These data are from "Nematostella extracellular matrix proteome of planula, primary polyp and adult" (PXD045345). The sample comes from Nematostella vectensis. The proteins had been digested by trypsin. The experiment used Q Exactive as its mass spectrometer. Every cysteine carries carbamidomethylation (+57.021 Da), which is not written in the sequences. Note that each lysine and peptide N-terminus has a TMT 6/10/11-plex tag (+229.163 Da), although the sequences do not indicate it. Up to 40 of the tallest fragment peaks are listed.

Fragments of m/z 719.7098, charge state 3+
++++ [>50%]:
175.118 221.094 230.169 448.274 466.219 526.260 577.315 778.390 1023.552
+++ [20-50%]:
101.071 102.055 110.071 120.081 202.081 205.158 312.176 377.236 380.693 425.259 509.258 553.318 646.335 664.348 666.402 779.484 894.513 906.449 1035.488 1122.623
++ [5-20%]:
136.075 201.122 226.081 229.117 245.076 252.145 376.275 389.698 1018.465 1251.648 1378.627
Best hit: FAESNQEVEDILQLHR
Chance of being right: 0.99
Modifications: only the fixed ones | Molecular formula: C91[13C]4H150N25[15N]O31 | Theoretical neutral mass: 2156.1065 Da | Share of listed intensity explained: 73% | Backbone bonds with an ion: 15 of 15 | From protein: UBA domain-containing protein (NEMVEDRAFT_v1g197370, A7RHX6) | Protein positions: 383-398 | Organism: Nematostella vectensis | Neutral mass: 2156.108 Da | Order not shown by the fragments: none
Assigned peaks: 101.071: imm. Q; 102.055: imm. E; 110.071: imm. H; 120.081: imm. F; 175.118: y1; 201.122: EV-CO internal; 202.081: SN internal; 229.117: EV internal; 230.169: whole tag; 245.076: ED internal; 312.176: y2; 377.236: b1; 425.259: y3; 448.274: b2; 553.318: y4; 577.315: b3; 646.335: b4-H2O; 664.348: b4; 666.402: y5; 778.390: b5; 779.484: y6; 894.513: y7; 906.449: b6; 1018.465: b7-NH3; 1023.552: y8; 1035.488: b7; 1122.623: y9; 1378.627: b10